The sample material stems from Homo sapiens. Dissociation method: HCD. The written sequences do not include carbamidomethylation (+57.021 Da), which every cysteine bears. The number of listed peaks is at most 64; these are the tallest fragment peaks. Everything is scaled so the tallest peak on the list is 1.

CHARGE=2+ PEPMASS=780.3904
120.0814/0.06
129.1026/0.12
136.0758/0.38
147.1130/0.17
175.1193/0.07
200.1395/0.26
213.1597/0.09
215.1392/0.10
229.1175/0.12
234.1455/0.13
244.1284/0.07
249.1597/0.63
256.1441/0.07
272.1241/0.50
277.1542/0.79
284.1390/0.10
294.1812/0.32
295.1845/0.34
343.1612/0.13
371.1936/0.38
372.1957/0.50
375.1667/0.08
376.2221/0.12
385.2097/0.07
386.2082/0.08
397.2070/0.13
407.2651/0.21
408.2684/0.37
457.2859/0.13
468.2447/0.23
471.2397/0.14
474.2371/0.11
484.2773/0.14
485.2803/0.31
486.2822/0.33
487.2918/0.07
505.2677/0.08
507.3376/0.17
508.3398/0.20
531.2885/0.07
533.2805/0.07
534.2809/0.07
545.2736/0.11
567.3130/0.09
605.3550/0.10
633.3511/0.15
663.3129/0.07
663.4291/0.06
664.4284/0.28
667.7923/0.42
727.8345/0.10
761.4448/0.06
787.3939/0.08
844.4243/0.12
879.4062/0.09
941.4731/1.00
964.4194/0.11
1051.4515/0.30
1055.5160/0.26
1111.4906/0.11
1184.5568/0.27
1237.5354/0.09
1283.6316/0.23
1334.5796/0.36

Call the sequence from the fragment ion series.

For the precursor at m/z 780.3904 in charge state 2+, the neutral mass is 1558.766 Da.

Here is the y series, read from the C-terminus and starting from water plus a proton (19.018):
y1 147.1130: +128.0952 = K
y2 234.1455: +87.0325 = S
y3 397.2070: +163.0615 = Y
y4 468.2447: +71.0377 = A
y5 567.3130: +99.0683 = V
y7 787.3939: +220.0809 = tentatively G + Y, order unknown
y8 844.4243: +57.0304 = G
y9 941.4731: +97.0488 = P
y10 1055.5160: +114.0429 = N
y11 1184.5568: +129.0408 = E
y12 1283.6316: +99.0748 = V
Step from the last y ion to MH+: 276.14 = tentatively L/I + Y, order unknown

b ladder as read from the N-terminus, with a proton (1.007) as the base:
b2 277.1542: +276.1469 = tentatively L/I + Y, order unknown
b3 376.2221: +99.0679 = V
b4 505.2677: +129.0456 = E

Together the steps give <276.1469>VENPG<220.0809>VAYSK, with each open stretch written as its mass.

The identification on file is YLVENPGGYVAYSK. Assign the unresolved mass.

276.1469: YL, 276.147 by calculation
220.0809: GY, 220.085 by calculation
The peptide's calculated mass is 1558.767 Da.

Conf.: 0.99
Explained peaks: 147.1130 y1 +K; 234.1455 y2 +S; 397.2070 y3 +Y; 468.2447 y4 +A; 567.3130 y5 +V; 787.3939 y7 +GY; 844.4243 y8 +G; 941.4731 y9 +P; 471.2397 y9^2+; 1055.5160 y10 +N; 1184.5568 y11 +E; 1283.6316 y12 +V; 277.1542 b2 +YL; 376.2221 b3 +V; 505.2677 b4 +E; 129.1026 y1-18; 249.1597 a2; 343.1612 int(VEN); 375.1667 int(PGGY); 474.2371 int(PGGYV); 545.2736 int(PGGYVA); 136.0758 imm. Y